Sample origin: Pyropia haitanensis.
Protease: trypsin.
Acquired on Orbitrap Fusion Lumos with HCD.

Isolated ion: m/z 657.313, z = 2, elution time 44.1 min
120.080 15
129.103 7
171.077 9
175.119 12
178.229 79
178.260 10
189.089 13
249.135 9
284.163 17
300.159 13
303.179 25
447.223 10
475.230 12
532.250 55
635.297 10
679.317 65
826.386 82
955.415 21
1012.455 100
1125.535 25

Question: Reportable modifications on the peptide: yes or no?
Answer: Modifications to report: none.

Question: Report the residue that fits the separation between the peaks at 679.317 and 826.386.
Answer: The peaks are 147.069 apart, matching phenylalanine (F) with residue mass 147.068.

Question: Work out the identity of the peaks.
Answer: imm. F (120.080), b2-H2O (171.077), y1 (175.119), b2 (189.089), b3-H2O (284.163), int LGE (300.159), y3 (303.179), int LGEF (447.223), y5 (475.230), y6 (532.250), b6 (635.297), y7 (679.317), y8 (826.386), y9 (955.415), y10 (1012.455), y11 (1125.535)

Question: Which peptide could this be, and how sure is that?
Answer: {"STLGEFFGGDAGR": 0.99}

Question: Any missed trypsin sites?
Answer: Zero missed sites.